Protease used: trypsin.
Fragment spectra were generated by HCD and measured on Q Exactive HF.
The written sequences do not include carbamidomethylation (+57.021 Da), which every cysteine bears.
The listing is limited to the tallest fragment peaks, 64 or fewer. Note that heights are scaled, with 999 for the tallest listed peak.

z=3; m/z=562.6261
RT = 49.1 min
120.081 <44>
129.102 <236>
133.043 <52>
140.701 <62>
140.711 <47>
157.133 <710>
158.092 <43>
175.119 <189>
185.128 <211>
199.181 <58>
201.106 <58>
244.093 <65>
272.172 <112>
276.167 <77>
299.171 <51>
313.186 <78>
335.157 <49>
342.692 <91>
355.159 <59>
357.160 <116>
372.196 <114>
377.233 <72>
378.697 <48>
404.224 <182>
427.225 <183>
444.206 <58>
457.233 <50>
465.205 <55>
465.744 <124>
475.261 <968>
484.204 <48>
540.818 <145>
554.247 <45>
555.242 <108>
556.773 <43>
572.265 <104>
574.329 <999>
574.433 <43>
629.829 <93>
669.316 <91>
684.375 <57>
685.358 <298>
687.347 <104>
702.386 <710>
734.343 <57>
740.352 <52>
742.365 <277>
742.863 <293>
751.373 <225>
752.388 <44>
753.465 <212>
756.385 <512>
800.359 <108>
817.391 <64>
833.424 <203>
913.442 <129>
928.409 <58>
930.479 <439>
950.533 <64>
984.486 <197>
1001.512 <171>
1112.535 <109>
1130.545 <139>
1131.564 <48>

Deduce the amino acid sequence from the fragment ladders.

Precursor at m/z 562.6261 and 3+, hence neutral mass 1684.856 Da.

The y series goes from the C-terminus, and its starting value is water plus a proton (19.018):
y1 175.119: +156.101 = R
y2 276.167: +101.048 = T
y3 404.224: +128.057 = Q
y4 475.261: +71.037 = A
y5 574.329: +99.068 = V
y6 702.386: +128.057 = Q
y7 833.424: +131.038 = M
y8 930.479: +97.055 = P
y9 1001.512: +71.033 = A
Beyond the last y ion, up to the whole peptide (MH+): 684.35 = residues left unassigned

b ladder, starting at 1.007 for a proton, read from the N-terminus:
b2 185.128: +184.121 = perhaps A + L/I (order unknown)
b3 313.186: +128.058 = Q
b? 685.358: +372.172 = a gap consistent with W + W
b? 756.385: +71.027 = A
b? 984.486: +228.101 = perhaps D + L/I, or E + V, or M + P, or N + N (order unknown)
b? 1112.535: +128.049 = Q

Together the steps give {184.121}Q{372.172}APMQVAQTR, with each open stretch written as its mass.

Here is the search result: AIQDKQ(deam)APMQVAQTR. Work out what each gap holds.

The gap of 184.121 is AI, calculated 184.121.
The gap of 372.172 is DKQ(deam), calculated 372.164.
Whole peptide: calculated 1684.857 Da, measured 1684.856.

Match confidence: near certain
Fragment matches: 157.133: a2, 158.092: y1-NH3, 175.119: y1, 185.128: b2, 244.093: int QD, 276.167: y2, 299.171: int QVA, 313.186: b3, 342.692: y6-H2O²⁺, 357.160: int PMQ, 378.697: b7²⁺, 404.224: y3, 427.225: b8²⁺, 444.206: int DKQ(deam)A, 457.233: y8-NH3²⁺, 465.744: y8²⁺, 475.261: y4, 556.773: b10²⁺, 574.329: y5, 629.829: y11²⁺, 684.375: y6-H2O, 685.358: b6, 687.347: y12²⁺, 702.386: y6, 742.365: y13-H2O²⁺, 742.863: y13-NH3²⁺, 751.373: y13²⁺, 756.385: b7, 833.424: y7, 913.442: y8-NH3, 930.479: y8, 984.486: b9, 1001.512: y9, 1112.535: b10